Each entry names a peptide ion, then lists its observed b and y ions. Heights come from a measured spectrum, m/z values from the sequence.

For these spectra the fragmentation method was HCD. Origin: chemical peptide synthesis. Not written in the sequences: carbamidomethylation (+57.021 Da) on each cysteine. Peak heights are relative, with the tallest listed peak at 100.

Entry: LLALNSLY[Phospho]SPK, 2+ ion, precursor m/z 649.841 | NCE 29
1072.5074|100 y9
888.3863|72 y7
536.7574|66 y9^2
227.1754|64 b2
298.2125|51 b3
1001.4703|46 y8
774.3433|45 y6
574.2272|17 y4
687.3113|13 y5
331.1976|11 y3
593.2994|9 y10^2
1185.5916|8 y10
244.1656|6 y2
411.2966|5 b4
501.2388|5 y8^2
147.1128|4 y1
444.6968|3 y7^2
525.3395|2 b5

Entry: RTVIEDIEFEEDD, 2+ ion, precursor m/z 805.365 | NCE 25
956.5048|100 b8
1232.6157|63 b10
1103.5731|58 b9
827.4622|49 b7
249.0717|32 y2
1361.6583|29 b11
378.1143|25 y3
616.8115|24 b10^2
478.7560|22 b8^2
654.2253|21 y5
470.3085|18 b4
134.0448|16 y1
552.2902|16 b9^2
714.3781|15 b6
599.3511|9 b5
681.3328|9 b11^2

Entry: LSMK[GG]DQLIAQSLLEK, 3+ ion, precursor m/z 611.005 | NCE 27
788.4512|100 y7
930.4713|42 b7
901.5353|35 y8
717.4141|28 y6
817.3873|24 b6
589.3555|21 y5
465.7393|13 b7^2
201.1234|10 b2
815.9453|9 y13^2
859.4613|8 y14^2
389.2395|7 y3
451.2713|7 y8^2
276.1554|5 y2
409.1973|5 b6^2
502.3235|5 y4
1014.6194|5 y9
147.1128|4 y1
394.7292|4 y7^2
522.2813|4 b8^2
750.4250|4 y12^2
1043.5554|4 b8
574.3018|3 b4
689.3287|3 b5
359.2107|2 y6^2
1257.7048|2 y11
557.7999|1 b9^2
1114.5925|1 b9

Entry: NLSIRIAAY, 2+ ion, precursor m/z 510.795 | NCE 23
793.4567|100 y7
228.1343|32 b2
182.0812|21 y1
839.5098|20 b8
253.1183|15 y2
706.4246|15 y6
768.4727|15 b7
420.2585|7 b8^2
593.3406|7 y5
697.4355|4 b6
315.1663|3 b3
453.7740|3 y8^2
384.7400|2 b7^2
437.2395|2 y4
584.3515|2 b5
324.1554|1 y3
906.5407|1 y8

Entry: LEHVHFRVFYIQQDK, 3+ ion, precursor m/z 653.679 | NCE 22
740.8884|100 y11^2
858.9521|64 y13^2
790.4226|62 y12^2
380.1928|45 b3
616.3202|38 b5
906.9626|31 b14^2
672.3589|29 y10^2
479.2613|26 b4
785.4199|21 b12^2
147.1128|17 y1
243.1339|17 b2
583.3169|17 b9^2
664.8486|17 b10^2
460.2485|14 b7^2
721.3906|14 b11^2
262.1397|10 y2
509.7827|10 b8^2
598.8248|10 y9^2
794.4043|10 y6
849.4492|10 b13^2
923.4734|10 y14^2
518.2569|7 y4
631.3409|7 y5
1040.5411|7 y8
390.1983|5 y3

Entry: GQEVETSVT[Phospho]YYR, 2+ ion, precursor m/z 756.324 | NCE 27
315.1299|100 b3
186.0873|80 b2
969.4077|71 y7
1098.4503|60 y8
1197.5188|51 y9
868.3600|31 y6
414.1983|29 b4
1326.5613|24 y10
501.2456|21 y3
338.1823|17 y2
543.2409|15 b5
175.1190|14 y1
682.2596|11 y4
781.3280|11 y5

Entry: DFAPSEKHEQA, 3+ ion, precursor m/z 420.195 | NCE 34
463.2223|100 y8^2
828.3846|36 y7
263.1026|34 b2
484.2150|21 y4
498.7409|20 y9^2
414.6960|11 y7^2
612.3100|10 y5
741.3526|9 y6
218.1135|8 y2
925.4374|6 y8
334.1397|2 b3
347.1561|2 y3
371.1799|1 y6^2

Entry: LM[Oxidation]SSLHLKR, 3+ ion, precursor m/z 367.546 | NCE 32
416.2980|100 y3
553.3569|94 y4
175.1190|90 y1
277.1821|81 y4^2
420.7561|50 y7^2
303.2139|44 y2
377.2401|29 y6^2
753.4730|26 y6
666.4410|25 y5
333.7241|22 y5^2
494.2738|16 y8^2
840.5050|13 y7
261.1267|7 b2
435.1908|4 b4
208.6526|2 y3^2
348.1588|2 b3

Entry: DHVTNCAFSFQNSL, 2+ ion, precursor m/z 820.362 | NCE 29
945.3883|100 b8
1032.4204|69 b9
798.3199|46 b7
1307.5474|42 b11
1179.4888|37 b10
352.1616|35 b3
253.0931|29 b2
219.1339|20 y2
727.2828|19 b6
754.8148|19 b13^2
567.2521|15 b5
695.3359|12 y6
333.1768|11 y3

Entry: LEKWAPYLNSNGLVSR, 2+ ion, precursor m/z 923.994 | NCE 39
1219.6429|100 y11
1290.6801|33 y12
557.3082|26 b4
175.1190|18 y1
628.3453|15 b5
846.4428|15 y8
959.5269|15 y9
1476.7594|14 y13
243.1339|11 b2
1202.6205|11 b10
732.3999|10 y7
1122.5902|10 y10
531.3250|9 y5
262.1510|6 y2
371.2289|5 b3
645.3679|5 y6
361.2194|4 y3
474.3035|3 y4
610.3251|2 y11^2
1604.8544|2 y14
601.8138|1 b10^2

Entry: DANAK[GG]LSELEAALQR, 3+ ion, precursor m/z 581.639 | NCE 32
558.3358|100 y5
687.3784|95 y6
487.2987|61 y4
416.2616|37 y3
800.4625|30 y7
1016.5371|26 y9
303.1775|21 y2
943.4479|20 b8
187.0713|17 b2
1129.6212|15 y10
301.1143|14 b3
175.1190|11 y1
929.5051|11 y8
372.1514|10 b4
686.3832|10 y11^2
727.3734|9 b6
614.2892|7 b5
814.4053|6 b7
1056.5320|6 b9
721.9017|3 y12^2
208.6344|2 y3^2
528.7697|2 b9^2
279.6715|1 y5^2
593.2910|1 b10^2

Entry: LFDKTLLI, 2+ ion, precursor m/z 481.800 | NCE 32
718.4134|100 b6
132.1019|92 y1
702.4396|62 y6
605.3293|52 b5
831.4974|33 b7
849.5081|33 y7
245.1860|30 y2
261.1598|26 b2
504.2816|12 b4
587.4127|12 y5
376.1867|9 b3